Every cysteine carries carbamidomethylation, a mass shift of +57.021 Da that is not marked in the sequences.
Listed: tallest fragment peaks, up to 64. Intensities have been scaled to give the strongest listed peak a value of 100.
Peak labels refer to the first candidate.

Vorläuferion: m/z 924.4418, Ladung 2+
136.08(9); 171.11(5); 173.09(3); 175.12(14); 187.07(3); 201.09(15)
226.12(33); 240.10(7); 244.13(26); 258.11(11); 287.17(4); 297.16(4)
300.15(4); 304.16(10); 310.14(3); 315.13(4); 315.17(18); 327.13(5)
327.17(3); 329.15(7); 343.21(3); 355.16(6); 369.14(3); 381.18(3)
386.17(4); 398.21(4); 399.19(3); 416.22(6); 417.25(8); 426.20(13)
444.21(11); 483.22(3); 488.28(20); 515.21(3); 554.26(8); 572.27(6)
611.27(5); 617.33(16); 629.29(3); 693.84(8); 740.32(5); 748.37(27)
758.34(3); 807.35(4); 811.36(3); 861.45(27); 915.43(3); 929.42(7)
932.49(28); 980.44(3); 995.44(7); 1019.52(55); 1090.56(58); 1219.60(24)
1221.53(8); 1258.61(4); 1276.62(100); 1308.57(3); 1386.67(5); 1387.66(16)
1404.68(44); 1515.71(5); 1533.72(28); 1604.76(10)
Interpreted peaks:
171.11	internal VA
173.09	internal AE-CO
175.12	y1
187.07	internal GE
201.09	internal AE
226.12	b3-H2O
240.10	internal EQ-H2O
244.13	b3
258.11	internal EQ
287.17	a4
297.16	b4-H2O
300.15	internal VAE
304.16	y2
315.13	internal EQG
315.17	b4
329.15	internal AEQ
386.17	internal AEQG
416.22	a5
417.25	y3
426.20	b5-H2O
444.21	b5
488.28	y4
554.26	b6-H2O
572.27	b6
611.27	b7-H2O
617.33	y5
629.29	b7
693.84	y13-H2O^2
740.32	b8-H2O
748.37	y6
758.34	b8
811.36	b9-H2O
861.45	y7
932.49	y8
1019.52	y9
1090.56	y10
1219.60	y11
1258.61	y12-H2O
1276.62	y12
1386.67	y13-H2O
1387.66	y13-NH3
1404.68	y13
1515.71	y14-H2O
1533.72	y14
1604.76	y15
Plausible peptides:
- GSVAEQGEASALMEAIER: 99%
Formula: C75H126N22O30S; Monoisotopic mass: 1846.8731 Da; Error: -2.2 ppm; Bonds covered: 15 of 17; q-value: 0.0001; Observed mass: 1846.869 Da

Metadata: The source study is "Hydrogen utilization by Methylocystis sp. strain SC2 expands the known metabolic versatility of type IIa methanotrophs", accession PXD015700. Organism: Methylocystis hydrogenophila. Proteins were proteolysed with trypsin. The measurements were made on Q Exactive.